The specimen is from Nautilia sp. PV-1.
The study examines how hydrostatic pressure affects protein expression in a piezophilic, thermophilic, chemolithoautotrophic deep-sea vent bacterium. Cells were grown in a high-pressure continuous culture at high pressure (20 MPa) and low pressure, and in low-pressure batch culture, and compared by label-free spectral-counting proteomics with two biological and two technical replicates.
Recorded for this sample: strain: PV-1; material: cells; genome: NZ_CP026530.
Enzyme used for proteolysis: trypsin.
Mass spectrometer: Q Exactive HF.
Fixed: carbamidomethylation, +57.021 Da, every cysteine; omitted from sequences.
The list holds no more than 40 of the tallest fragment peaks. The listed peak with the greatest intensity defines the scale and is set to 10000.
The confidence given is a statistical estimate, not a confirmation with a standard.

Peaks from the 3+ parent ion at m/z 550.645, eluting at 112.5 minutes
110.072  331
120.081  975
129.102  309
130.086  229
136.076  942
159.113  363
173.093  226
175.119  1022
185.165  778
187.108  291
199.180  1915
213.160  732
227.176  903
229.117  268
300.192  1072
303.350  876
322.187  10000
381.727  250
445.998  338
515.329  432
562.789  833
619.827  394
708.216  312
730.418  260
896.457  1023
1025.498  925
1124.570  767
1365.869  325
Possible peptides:
* IISVIVEN(deam)EHGVLAR: 85%
Monoisotopic mass: 1648.9148 Da
Share of listed intensity explained: 34%
Bonds covered: 6 of 14
From protein: Acetolactate synthase small subunit (ilvN, B9L9A5)
Residues: 4-18
Measured neutral mass: 1648.913 Da
Fragment assignments: y1 (175.119), y5 (515.329), y8 (896.457), y9 (1025.498), y10 (1124.570), y10++ (562.789), b2 (227.176), a2 (199.180), int(ISV) (300.192), immonium H (110.072)